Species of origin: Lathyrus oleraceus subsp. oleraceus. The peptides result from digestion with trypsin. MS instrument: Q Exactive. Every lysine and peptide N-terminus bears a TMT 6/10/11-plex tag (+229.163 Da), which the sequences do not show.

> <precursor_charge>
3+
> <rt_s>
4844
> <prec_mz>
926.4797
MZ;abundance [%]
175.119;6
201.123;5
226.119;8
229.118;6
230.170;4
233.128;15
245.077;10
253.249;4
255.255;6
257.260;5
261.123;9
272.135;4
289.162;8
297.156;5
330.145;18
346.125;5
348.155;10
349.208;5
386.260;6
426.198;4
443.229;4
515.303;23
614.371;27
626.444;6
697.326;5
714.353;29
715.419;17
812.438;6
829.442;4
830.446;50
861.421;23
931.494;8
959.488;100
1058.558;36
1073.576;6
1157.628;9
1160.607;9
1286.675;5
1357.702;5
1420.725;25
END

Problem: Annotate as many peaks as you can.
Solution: 175.119 = y1 | 289.162 = y2 | 714.353 = y6 | 861.421 = y7 | 1073.576 = y9 | 1160.607 = y10 | 1420.725 = y12 | 386.260 = b2 | 515.303 = b3 | 614.371 = b4 | 715.419 = b5 | 830.446 = b6 | 959.488 = b7 | 1058.558 = b8 | 1157.628 = b9 | 1286.675 = b10 | 1357.702 = b11 | 272.135 = y2-NH3 | 697.326 = y6-NH3 | 812.438 = b6-H2O | 931.494 = a7 | 201.123 = int. VT | 226.119 = int. PQ | 229.118 = int. VE | 233.128 = int. PY-CO | 245.077 = int. DE | 261.123 = int. PY | 297.156 = int. PQA | 330.145 = int. PYS-H2O | 346.125 = int. TDE | 348.155 = int. PYS | 426.198 = int. PQAE | 230.170 = tag ion

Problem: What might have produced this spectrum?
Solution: GVEVTDEVVEAPYSIVFPQAENR
Probability correct: 99%
Other possibilities: none close

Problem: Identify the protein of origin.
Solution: Ornithine carbamoyltransferase, chloroplastic (ARGF, Q43814, Pisum sativum), residues 339 to 361.